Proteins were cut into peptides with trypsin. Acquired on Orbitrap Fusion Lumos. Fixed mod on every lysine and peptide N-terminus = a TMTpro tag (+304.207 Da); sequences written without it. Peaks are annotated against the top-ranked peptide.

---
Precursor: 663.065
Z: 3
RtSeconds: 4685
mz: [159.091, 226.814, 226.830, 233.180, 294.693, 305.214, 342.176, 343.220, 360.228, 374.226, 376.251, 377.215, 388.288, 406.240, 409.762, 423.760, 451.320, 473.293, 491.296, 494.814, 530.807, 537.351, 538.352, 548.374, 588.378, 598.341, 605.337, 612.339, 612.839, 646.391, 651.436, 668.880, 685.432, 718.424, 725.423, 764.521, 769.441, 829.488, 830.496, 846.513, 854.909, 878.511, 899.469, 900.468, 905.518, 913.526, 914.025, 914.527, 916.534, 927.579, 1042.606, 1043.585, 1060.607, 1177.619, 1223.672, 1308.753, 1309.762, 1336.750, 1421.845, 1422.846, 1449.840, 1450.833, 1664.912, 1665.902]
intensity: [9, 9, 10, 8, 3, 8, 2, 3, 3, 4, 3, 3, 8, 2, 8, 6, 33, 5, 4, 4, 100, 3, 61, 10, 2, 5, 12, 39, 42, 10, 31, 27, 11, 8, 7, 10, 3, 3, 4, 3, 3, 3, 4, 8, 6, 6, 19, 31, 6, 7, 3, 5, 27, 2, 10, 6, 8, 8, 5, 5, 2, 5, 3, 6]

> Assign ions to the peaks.
530.807  b7++
538.352  y2+
612.839  b8++ M+1
612.339  b8++
451.320  y1+
651.436  y3+
668.880  b9++
1060.607  b7+
1223.672  b8+
764.521  y4+
1336.750  b9+
305.214  tag ion
1309.762  y9-H2O+
927.579  y5+
725.423  b10++
1308.753  a9+
423.760  b5++
1043.585  b7-NH3+
473.293  b6++
1422.846  a10+ M+1
1421.845  a10+
374.226  b4++
846.513  b5+
829.488  b5-NH3+
1042.606  y6+
1449.840  b10+

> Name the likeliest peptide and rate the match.
RAQSVVDYLISK
Reliability: 99%
Also possible: none